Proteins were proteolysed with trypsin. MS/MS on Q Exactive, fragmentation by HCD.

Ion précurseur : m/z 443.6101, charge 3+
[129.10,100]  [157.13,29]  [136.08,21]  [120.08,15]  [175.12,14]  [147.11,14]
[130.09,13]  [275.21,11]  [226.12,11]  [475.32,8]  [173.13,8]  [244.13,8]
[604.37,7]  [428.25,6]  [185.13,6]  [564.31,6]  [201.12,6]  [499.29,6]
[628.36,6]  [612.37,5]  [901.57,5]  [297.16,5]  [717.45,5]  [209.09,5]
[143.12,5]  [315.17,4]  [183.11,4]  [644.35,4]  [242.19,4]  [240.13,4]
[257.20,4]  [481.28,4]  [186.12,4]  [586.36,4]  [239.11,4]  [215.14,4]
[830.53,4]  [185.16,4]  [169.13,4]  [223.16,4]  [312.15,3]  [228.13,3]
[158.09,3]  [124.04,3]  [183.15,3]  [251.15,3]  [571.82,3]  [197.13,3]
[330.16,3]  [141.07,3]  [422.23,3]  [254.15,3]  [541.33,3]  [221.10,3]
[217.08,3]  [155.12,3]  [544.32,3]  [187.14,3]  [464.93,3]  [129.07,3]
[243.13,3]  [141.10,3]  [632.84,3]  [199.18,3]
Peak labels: [(147.11, "y1 +K"), (275.21, "y2 +K"), (475.32, "y4 +SI"), (604.37, "y5 +E"), (717.45, "y6 +L"), (830.53, "y7 +L"), (901.57, "y8 +A"), (185.13, "b2 +AI"), (428.25, "b4 +DK"), (499.29, "b5 +A"), (612.37, "b6 +L"), (129.10, "y1-H2O"), (130.09, "y1-NH3"), (257.20, "y2-H2O"), (586.36, "y5-H2O"), (481.28, "b5-H2O"), (157.13, "a2"), (312.15, "LES-H2O internal"), (315.17, "DKA internal"), (330.16, "LES internal")]
Proposed sequence: AIDKALLESIKK (almost certain)
Chemical formula: C60H109N15O18 | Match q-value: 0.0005 | Neutral mass: 1327.808 Da | Stretches of unproven order: A1-I2, D3-K4, S9-I10